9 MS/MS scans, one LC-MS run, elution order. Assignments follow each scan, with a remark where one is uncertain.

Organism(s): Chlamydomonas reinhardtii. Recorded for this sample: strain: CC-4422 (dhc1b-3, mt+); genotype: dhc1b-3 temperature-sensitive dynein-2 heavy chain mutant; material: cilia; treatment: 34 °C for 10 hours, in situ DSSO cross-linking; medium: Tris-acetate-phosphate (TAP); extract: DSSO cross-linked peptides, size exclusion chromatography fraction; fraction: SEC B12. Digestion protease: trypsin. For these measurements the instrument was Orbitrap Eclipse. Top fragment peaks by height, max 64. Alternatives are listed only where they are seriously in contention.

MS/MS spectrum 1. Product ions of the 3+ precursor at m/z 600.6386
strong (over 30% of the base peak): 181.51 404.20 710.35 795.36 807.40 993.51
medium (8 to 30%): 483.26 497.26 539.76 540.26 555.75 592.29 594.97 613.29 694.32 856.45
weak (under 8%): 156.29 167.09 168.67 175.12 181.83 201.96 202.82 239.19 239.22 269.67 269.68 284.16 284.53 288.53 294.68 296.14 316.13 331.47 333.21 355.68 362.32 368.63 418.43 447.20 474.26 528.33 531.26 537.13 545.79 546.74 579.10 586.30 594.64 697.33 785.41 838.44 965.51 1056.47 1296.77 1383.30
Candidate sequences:
- ETTRLPTGHPPSSTYR [90%]
Modified residues: none
Observed mass: 1798.894 Da
Order not fixed by the main ion series: E1-T2, T3-G8, S12-Y15
Ion assignments: 404.20 (y7^2), 993.51 (b9), 710.35 (y6), 807.40 (y7), 856.45 (b8), 497.26 (b9^2), 594.97 (parent-17^3), 613.29 (y5), 594.64 (parent-18^3), 965.51 (a9), 355.68 (y6^2), 838.44 (b8-18), 545.79 (b10^2), 175.12 (y1), 785.41 (y14^2), 296.14 (int(TGH))

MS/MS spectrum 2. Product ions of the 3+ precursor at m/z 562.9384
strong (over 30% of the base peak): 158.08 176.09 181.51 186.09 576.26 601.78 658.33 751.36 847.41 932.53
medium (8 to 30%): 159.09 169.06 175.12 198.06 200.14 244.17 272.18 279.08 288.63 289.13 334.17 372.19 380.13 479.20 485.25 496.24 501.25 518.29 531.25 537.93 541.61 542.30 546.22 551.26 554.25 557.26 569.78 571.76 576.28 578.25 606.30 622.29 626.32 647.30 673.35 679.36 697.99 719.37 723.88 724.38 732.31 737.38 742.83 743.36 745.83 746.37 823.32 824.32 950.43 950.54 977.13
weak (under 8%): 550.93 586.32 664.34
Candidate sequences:
- GQWLDDTKHGAGVM[+15.9949]R [90%]
Modified residues: oxidation on M14
Observed mass: 1685.793 Da
Order not fixed by the main ion series: G1-Q2, D5-K8, G10-M14
Ion assignments: 751.36 (y13^2), 658.33 (y12^2), 601.78 (y11^2), 186.09 (b2), 159.09 (W immonium), 719.37 (y13-64^2), 501.25 (y13^3), 169.06 (b2-17), 626.32 (y12-64^2), 743.36 (y7), 557.26 (parent-17^3), 679.36 (y7-64), 485.25 (b4), 569.78 (y11-64^2), 542.30 (y6-64), 606.30 (y6), 175.12 (y1), 372.19 (y7^2), 541.61 (parent-64^3)

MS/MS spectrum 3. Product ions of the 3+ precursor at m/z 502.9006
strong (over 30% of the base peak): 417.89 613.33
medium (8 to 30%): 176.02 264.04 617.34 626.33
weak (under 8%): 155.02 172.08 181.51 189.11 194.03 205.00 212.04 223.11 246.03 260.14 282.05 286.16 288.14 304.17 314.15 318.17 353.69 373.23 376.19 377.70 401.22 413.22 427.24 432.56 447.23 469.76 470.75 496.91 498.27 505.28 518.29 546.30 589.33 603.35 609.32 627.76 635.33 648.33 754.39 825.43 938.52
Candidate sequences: unassigned
Observed mass: 1505.680 Da

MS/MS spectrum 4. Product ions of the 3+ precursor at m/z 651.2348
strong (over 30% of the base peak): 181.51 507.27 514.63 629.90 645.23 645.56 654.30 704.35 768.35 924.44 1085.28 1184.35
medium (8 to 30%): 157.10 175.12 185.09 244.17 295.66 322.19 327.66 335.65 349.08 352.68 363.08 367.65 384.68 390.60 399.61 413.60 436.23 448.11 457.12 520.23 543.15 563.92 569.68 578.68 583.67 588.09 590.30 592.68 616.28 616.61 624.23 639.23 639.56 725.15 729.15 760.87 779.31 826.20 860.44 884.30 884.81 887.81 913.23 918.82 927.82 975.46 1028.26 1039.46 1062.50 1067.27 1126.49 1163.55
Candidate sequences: unidentified
Observed mass: 1950.683 Da

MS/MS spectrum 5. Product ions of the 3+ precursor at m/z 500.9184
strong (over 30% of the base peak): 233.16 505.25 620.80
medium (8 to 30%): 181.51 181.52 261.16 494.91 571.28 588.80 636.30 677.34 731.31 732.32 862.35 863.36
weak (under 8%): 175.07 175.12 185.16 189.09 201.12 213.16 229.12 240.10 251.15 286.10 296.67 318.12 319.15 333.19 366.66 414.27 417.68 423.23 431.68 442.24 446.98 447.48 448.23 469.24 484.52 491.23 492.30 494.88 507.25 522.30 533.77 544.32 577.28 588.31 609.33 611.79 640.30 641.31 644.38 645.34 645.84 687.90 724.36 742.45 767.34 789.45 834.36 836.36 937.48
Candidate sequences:
- FLSSESEM[+15.9949]LKWK [90%]
Modified residues: oxidation on M8
Observed mass: 1499.733 Da
Order not fixed by the main ion series: S6-K10, W11-K12
Ion assignments: 620.80 (y10^2), 233.16 (a2), 261.16 (b2), 588.80 (y10-64^2), 494.91 (parent-18^3), 677.34 (y11^2), 577.28 (y9^2), 469.24 (y7^2), 937.48 (y7), 333.19 (y2), 611.79 (y10-18^2), 533.77 (y8^2), 645.84 (y11-64^2+i), 201.12 (int(LS)), 175.07 (int(SS)), 645.34 (y11-64^2)
Another precursor seems to contribute: GRLDEC[+57.0215]MMGLC[+57.0215]R (3+, m/z 499.89): 175.12 (y1), 442.24 (b4), 448.23 (y3), 505.25 (y4), 571.28 (b5), 636.30 (y5), 731.31 (b6), 767.34 (y6), 862.35 (b7)

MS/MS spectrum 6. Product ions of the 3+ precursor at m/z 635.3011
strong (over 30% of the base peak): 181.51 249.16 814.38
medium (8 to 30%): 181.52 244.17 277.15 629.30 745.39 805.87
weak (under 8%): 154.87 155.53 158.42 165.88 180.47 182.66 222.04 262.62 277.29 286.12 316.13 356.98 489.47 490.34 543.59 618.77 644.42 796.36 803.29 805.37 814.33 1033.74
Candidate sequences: unknown
Observed mass: 1902.881 Da

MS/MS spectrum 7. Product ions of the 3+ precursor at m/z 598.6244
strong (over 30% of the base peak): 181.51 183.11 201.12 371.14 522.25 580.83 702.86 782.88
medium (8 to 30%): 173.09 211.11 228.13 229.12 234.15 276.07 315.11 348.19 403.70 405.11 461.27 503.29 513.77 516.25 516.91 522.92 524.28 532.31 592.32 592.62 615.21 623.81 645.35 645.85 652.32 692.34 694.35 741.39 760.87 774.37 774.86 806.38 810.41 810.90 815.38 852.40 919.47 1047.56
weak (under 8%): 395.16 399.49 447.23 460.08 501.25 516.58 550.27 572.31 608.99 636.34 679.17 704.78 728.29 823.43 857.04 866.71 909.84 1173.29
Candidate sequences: no confident match
Observed mass: 1792.851 Da

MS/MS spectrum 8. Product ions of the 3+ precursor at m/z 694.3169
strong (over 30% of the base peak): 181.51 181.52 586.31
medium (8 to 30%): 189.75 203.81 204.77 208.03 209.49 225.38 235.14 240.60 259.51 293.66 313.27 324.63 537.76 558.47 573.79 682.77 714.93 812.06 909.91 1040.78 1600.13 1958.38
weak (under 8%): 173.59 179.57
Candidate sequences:
- VYC[+57.0215]MHTEPNYSLPWQR [60%]
- something unlisted [40%]
Observed mass: 2079.929 Da
Ion assignments: 586.31 (y4), 909.91 (y14^2), 235.14 (a2), 293.66 (y4^2), 682.77 (b11-18^2)

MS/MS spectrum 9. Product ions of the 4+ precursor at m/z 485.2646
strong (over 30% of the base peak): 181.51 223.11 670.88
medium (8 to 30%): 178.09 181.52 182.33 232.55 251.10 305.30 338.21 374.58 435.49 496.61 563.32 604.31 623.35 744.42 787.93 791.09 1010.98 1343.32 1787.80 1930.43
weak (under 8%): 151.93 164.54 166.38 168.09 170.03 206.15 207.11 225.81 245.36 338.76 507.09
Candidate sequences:
- SYLSFLQGYKELYAKK [90%]
Modified residues: none
Observed mass: 1937.029 Da
Order not fixed by the main ion series: S1-Y2, L6-K16
Ion assignments: 223.11 (a2), 670.88 (y11^2), 787.93 (y13^2), 744.42 (y12^2), 251.10 (b2), 563.32 (y14^3), 496.61 (y12^3)